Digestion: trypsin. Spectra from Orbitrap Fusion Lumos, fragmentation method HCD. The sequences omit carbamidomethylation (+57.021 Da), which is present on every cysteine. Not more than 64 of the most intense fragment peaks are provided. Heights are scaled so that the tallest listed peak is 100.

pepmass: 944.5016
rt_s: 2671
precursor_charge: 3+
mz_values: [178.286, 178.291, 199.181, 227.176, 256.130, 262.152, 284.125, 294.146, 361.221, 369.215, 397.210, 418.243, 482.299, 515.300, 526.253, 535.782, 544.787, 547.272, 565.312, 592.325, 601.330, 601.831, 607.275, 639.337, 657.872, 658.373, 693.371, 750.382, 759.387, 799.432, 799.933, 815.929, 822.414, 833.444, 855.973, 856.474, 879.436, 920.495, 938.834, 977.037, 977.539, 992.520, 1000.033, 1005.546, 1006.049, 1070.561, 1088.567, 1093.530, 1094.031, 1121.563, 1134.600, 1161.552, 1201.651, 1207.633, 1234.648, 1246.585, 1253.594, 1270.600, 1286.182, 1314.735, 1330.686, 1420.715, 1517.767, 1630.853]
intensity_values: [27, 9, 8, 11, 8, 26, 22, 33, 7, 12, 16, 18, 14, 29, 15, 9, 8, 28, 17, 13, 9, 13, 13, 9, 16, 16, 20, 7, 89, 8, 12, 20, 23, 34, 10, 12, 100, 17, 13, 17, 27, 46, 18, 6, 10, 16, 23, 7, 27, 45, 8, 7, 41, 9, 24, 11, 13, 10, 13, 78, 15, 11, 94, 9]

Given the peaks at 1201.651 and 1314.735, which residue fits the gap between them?
gap=113.084; residue=leucine or isoleucine (L/I); residue mass=113.084

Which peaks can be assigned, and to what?
ion	m/z
y_8	879.436
y_14	1517.767
y_14^2	759.387
b_12	1314.735
y_9	992.520
y_10	1121.563
b_11	1201.651
b_7	833.444
b_18^2+i	977.539
y_2	262.152
y_11	1234.648
y_7	822.414
b_10	1088.567
internal-EPG	284.125
y_6	693.371
y_15^2	815.929
y_4	418.243
y_19^2	1000.033
b_18^2	977.037
b_17^2	920.495
y_5	565.312
internal-LPGE	397.210
b_12^2+i	658.373
b_12^2	657.872
b_10-18	1070.561
internal-PGEIE	526.253
internal-PGTIL	482.299
b_11-18^2	592.325
b_11^2+i	601.831
prec-17^3	938.834
internal-PGTI	369.215
b_16^2+i	856.474
b_15^2+i	799.933
y_13	1420.715
b_2	227.176
b_19^2+i	1006.049
b_16^2	855.973
b_22^2	1207.633
b_10-18^2	535.782
y_15	1630.853
b_11^2	601.330
internal-PGEIEL	639.337
b_10^2	544.787
internal-PGT	256.130
a_2	199.181
b_15^2	799.432
y_14-18^2	750.382
y_3	361.221
b_19^2	1005.546

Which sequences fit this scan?
ILKGEYEPGTILPGEIELGEQFGVSR
Assignment confidence: 0.99

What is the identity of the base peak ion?
m/z 879.436 represents y_8, namely the last 8 residues (GEQFGVSR), charge 1+.